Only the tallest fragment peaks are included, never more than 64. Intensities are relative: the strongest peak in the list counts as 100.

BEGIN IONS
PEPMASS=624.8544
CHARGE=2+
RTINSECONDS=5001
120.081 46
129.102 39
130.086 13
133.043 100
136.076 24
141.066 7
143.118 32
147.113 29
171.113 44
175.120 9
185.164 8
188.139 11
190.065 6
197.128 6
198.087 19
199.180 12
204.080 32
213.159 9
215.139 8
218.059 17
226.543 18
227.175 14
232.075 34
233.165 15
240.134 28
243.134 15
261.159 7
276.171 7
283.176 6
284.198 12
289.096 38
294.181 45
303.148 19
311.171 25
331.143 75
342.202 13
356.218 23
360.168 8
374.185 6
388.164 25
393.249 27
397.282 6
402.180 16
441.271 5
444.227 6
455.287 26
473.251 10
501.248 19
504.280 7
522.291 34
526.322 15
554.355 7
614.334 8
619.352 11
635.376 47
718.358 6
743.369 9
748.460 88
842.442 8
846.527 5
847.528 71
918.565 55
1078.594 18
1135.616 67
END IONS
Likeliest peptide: IGC(+57.02)AVIIEVFK
Reliability: firm
Theoretical neutral mass: 1247.6948 Da; Mass error: -0.4 ppm; Protein match: Peptidase family protein (Ferpe_1936, H9UEP2); Residues: 172-182; Stretches of unproven order: none
Matched peaks: 147.113 = y1 | 294.181 = y2 | 393.249 = y3 | 522.291 = y4 | 635.376 = y5 | 748.460 = y6 | 847.528 = y7 | 918.565 = y8 | 1078.594 = y9 | 1135.616 = y10 | 171.113 = b2 | 331.143 = b3 | 402.180 = b4 | 501.248 = b5 | 614.334 = b6 | 129.102 = y1-18 | 130.086 = y1-17 | 276.171 = y2-18 | 504.280 = y4-18 | 143.118 = a2 | 303.148 = a3 | 374.185 = a4 | 473.251 = a5 | 185.164 = VI-28 internal | 190.065 = GC(+57.02)-28 internal | 199.180 = II-28 internal | 204.080 = C(+57.02)A-28 internal | 213.159 = VI internal | 215.139 = IE-28 internal | 218.059 = GC(+57.02) internal | 227.175 = II internal | 232.075 = C(+57.02)A internal | 243.134 = IE internal | 284.198 = AVI internal | 289.096 = GC(+57.02)A internal | 342.202 = IEV internal | 356.218 = IIE internal | 388.164 = GC(+57.02)AV internal | 397.282 = AVII internal | 444.227 = C(+57.02)AVI internal | 455.287 = VIIE internal | 120.081 = immonium F | 133.043 = immonium C(cam)

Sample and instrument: Biological source: Fervidobacterium pennivorans DSM 9078. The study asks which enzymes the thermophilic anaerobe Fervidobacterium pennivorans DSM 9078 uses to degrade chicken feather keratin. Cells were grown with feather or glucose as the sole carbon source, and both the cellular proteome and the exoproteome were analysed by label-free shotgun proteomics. The sample: strain: DSM 9078; genome: CP003260. Proteins were proteolysed with trypsin. The data come from Orbitrap Exploris 480.